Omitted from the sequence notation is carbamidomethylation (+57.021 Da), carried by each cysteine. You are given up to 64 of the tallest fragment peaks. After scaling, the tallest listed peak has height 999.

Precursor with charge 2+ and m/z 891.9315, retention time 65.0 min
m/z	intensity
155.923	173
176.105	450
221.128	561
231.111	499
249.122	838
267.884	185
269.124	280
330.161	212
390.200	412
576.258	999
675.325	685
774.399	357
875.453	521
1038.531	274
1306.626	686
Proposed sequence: FTIDPGNYTVVGEGADK
ID confidence: 99%
Other candidates: none
Mods: none
Molecular formula: C79H119N19O28
Theoretical neutral mass: 1781.8472 Da
Protein: Xanthine/uracil permease family protein (SP_0287, A0A0H2UNH2)
Observed mass: 1781.848 Da
Matched peaks:
155.923	173	n/a
176.105	450	n/a
221.128	561	a2+
231.111	499	b2-H2O+
249.122	838	b2+
267.884	185	n/a
269.124	280	internal PGN
330.161	212	n/a
390.200	412	y4+
576.258	999	y6+
675.325	685	y7+
774.399	357	y8+
875.453	521	y9+
1038.531	274	y10+
1306.626	686	y13+

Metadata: The material is from Streptococcus pneumoniae TIGR4. Experimental condition: strain: TIGR4; material: purified 70S ribosome; genotype: wild type; extract: in-gel trypsin digest, three gel slices. Digestion was done with trypsin. The mass spectrometer used for acquisition was Q Exactive HF.